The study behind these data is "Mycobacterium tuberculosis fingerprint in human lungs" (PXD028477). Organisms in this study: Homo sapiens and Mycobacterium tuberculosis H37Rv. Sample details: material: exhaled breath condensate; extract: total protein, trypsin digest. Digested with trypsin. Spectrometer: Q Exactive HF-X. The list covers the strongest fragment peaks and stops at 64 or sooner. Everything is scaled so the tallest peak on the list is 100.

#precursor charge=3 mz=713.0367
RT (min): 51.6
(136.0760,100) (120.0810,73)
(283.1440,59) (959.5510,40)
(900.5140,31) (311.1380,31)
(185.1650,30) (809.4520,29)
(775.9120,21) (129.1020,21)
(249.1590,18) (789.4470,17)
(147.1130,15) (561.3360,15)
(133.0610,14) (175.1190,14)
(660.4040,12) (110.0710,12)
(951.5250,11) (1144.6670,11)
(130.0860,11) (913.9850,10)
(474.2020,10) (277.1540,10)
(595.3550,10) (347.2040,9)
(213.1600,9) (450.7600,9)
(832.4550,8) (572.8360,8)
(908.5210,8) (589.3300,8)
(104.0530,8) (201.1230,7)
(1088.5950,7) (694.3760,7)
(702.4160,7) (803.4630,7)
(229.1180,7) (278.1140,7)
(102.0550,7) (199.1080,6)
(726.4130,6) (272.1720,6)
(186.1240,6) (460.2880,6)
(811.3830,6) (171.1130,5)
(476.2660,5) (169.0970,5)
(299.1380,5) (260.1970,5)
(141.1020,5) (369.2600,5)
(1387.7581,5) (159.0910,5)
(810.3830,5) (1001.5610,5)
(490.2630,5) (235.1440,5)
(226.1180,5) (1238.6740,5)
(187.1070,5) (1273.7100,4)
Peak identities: [(175.12, "y1 +R"), (347.20, "y3 +TA"), (460.29, "y4 +I"), (561.34, "y5 +T"), (660.40, "y6 +V"), (789.45, "y7 +E"), (959.55, "y9 +GL"), (1144.67, "y10 +K[+57.0215]"), (572.84, "y10^2"), (1273.71, "y11 +E"), (1387.76, "y12 +N"), (694.38, "y12^2"), (775.91, "y13^2 +Y"), (832.46, "y14^2 +I"), (913.99, "y15^2 +Y"), (311.14, "b2 +FY"), (474.20, "b3 +Y"), (283.14, "a2"), (171.11, "int. GL"), (201.12, "int. VT"), (229.12, "int. EV"), (249.16, "int. YI-CO"), (277.15, "int. YI"), (278.11, "int. YN"), (102.06, "imm E"), (120.08, "imm F"), (136.08, "imm Y")]
Likeliest peptide: FYYIYNEK[+57.0215]GLEVTITAR
Match confidence: favoured
Precursor neutral mass: 2136.088 Da